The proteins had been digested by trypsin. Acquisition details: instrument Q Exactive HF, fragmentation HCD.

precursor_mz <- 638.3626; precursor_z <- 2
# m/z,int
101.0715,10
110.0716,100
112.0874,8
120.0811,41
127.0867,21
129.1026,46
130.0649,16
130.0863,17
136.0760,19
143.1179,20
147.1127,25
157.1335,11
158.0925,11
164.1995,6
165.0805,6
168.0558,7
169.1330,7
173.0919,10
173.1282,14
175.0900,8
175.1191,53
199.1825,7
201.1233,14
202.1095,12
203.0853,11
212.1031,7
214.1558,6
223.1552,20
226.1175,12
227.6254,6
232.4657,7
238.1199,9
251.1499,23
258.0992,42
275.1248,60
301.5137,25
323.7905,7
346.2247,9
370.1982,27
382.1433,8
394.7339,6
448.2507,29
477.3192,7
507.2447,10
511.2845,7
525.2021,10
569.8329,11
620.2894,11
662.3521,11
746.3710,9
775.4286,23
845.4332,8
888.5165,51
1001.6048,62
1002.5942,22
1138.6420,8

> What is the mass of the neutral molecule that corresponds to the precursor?
First m/z − 1.00728, then × 2: 1274.711 Da.

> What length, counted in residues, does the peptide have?
The peptide is 11 residues long.

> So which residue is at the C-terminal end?
Arginine (R)

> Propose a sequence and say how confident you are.
HHLLLVDTATR - confident, 99%

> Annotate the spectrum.
110.0716  H immonium
1001.6048  y9
275.1248  b2
175.1191  y1
888.5165  y8
448.2507  y4
370.1982  b3-H2O
775.4286  y7
251.1499  int HL
223.1552  int HL-CO
662.3521  y6
158.0925  y1-NH3
569.8329  y10++
173.0919  int TA
112.0874  R-NH3 immonium
1138.6420  y10
477.3192  int HLLL

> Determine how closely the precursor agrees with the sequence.
Error +0.9 ppm vs. calculated m/z 638.3620.

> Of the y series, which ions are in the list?
y1, y4, y6, y7, y8, y9 and y10.

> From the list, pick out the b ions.
b2.